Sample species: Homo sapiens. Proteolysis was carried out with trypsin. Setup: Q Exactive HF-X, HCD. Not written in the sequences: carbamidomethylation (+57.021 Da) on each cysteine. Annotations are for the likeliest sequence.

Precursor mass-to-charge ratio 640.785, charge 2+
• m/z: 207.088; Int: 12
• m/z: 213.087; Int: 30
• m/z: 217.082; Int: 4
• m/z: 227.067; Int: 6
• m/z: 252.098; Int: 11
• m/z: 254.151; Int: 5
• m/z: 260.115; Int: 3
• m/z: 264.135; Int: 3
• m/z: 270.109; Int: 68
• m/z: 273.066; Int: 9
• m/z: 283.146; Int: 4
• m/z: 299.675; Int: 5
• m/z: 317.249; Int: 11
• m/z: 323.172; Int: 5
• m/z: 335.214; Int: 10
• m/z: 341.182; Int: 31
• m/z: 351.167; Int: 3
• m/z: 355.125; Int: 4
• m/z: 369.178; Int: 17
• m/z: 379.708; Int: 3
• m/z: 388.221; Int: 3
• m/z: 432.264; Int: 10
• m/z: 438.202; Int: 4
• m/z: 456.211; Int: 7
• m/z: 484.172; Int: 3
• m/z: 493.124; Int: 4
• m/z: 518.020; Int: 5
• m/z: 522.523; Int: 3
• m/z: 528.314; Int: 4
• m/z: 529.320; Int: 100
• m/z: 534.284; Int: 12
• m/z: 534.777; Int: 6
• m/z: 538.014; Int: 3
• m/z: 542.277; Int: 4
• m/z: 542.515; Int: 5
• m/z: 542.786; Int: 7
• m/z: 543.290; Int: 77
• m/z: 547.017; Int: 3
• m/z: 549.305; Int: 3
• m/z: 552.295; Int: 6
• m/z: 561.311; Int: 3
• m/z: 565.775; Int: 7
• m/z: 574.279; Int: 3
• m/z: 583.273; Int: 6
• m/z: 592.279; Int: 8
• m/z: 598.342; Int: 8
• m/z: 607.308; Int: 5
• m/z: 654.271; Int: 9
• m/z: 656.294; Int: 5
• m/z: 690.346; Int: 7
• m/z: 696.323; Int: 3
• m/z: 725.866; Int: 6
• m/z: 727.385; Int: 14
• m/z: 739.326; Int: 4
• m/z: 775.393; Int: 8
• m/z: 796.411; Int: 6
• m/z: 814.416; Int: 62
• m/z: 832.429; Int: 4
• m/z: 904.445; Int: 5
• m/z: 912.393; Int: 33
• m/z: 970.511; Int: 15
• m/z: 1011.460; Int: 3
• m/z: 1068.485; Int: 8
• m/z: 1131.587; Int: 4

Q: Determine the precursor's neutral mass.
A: 1279.555 Da [(m/z − 1.00728) × 2].

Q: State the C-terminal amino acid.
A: Arginine, written R.

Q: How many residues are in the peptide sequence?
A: It contains 12 residues.

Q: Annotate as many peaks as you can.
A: 529.320 is y5, 270.109 is b3, 814.416 is y8-98, 912.393 is y8, 341.182 is a4, 213.087 is b2, 369.178 is b4, 970.511 is y10-98, 727.385 is y7-98, 534.284 is y11-98^2, 252.098 is b3-18, 432.264 is y4, 335.214 is y3, 654.271 is b7-98, 1068.485 is y10, 598.342 is y6-98, 456.211 is b5, 583.273 is y11^2, 254.151 is int. PGV, 299.675 is y6-98^2, 217.082 is int. SE, 438.202 is b5-18, 696.323 is y6, 1011.460 is y9, 351.167 is b4-18

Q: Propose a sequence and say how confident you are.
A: DPGVSES[+79.9663]PPPGR[+6.0201] (prob. 0.99)

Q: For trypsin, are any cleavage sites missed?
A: It has none.

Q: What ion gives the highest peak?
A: m/z 529.320 is identified as y5, representing the last 5 residues (PPPGR), charge 1+.

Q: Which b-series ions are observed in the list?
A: b2, b3, b4 and b5.